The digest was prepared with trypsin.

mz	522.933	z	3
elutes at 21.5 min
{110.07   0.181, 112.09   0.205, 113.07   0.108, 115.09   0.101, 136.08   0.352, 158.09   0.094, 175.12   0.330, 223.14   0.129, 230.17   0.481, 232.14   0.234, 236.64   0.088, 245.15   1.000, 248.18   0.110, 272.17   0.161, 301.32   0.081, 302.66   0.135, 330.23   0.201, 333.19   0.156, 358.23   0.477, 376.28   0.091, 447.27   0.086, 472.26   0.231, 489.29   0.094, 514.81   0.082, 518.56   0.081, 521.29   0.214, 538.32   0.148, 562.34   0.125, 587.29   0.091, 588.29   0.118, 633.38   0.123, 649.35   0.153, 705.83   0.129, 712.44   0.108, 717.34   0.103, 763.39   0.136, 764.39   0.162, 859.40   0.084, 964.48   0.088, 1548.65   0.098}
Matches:
- (+229.16)-QYQNAEDTRGR: 99%
Calculated monoisotopic mass: 1565.7749 Da; Backbone bonds with an ion: 8 of 10; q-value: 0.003; Precursor neutral mass: 1565.777 Da; Stretches of unproven order: A5-E6, T8-R9
Fragment annotation: y4 2+ 245.15, tag ion 230.17, b1 358.23, imm(Y) 136.08, y1 175.12, y2 232.14, y4-NH3 472.26, b2 521.29, imm(R-NH3) 112.09, a1 330.23, b3 649.35, b4 763.39, y5 2+ 302.66, y1-NH3 158.09, y4 489.29, y5-NH3 587.29, y4-NH3 2+ 236.64